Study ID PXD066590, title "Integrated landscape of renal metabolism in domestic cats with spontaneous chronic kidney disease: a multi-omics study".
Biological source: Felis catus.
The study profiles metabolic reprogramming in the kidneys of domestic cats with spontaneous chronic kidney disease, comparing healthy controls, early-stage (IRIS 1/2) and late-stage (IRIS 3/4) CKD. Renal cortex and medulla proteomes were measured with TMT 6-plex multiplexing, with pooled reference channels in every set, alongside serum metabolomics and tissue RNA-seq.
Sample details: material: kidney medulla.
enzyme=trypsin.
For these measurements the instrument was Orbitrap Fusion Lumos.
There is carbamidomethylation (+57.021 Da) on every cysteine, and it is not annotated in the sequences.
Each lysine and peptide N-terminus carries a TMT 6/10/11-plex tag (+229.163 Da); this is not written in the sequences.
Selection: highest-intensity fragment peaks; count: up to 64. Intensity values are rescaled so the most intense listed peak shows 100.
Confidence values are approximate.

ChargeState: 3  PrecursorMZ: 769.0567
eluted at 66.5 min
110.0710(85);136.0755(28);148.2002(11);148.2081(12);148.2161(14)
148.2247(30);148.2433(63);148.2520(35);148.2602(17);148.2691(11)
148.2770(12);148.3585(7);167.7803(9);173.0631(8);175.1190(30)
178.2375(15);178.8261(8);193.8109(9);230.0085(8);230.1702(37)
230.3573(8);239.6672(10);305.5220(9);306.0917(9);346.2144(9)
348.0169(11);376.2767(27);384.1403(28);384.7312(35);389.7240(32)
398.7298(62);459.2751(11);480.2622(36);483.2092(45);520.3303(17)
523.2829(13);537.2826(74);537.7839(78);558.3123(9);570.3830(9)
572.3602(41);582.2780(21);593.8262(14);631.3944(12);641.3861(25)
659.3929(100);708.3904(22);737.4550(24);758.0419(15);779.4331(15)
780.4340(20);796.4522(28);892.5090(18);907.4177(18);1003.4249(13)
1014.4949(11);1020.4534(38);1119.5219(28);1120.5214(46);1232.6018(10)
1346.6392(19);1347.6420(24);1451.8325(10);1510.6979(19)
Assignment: GATLSHYNIVNNSNMIGDR (0.99)
Mods: only the fixed ones
Monoisotopic mass: 2304.1484 Da
Error: -0.0 ppm
Explained intensity: 52%
Backbone bonds with an ion: 9 of 18
Taxon: Felis catus
Order not fixed by the main ion series: G1-T3, N11-D18
Assignments:
mz,ion
175.1190,y1
1020.4534,y9
1119.5219,y10
1232.6018,y11
1346.6392,y12
459.2751,b3
572.3602,b4
659.3929,b5
796.4522,b6
398.7298,b6²⁺
480.2622,b7²⁺
537.2826,b8²⁺
593.8262,b9²⁺
1003.4249,y9-NH3
641.3861,b5-H2O
389.7240,b6-H2O²⁺
631.3944,a5
110.0710,imm. H
136.0755,imm. Y
230.1702,whole tag
537.7839,b8²⁺ M+1
1347.6420,y12 M+1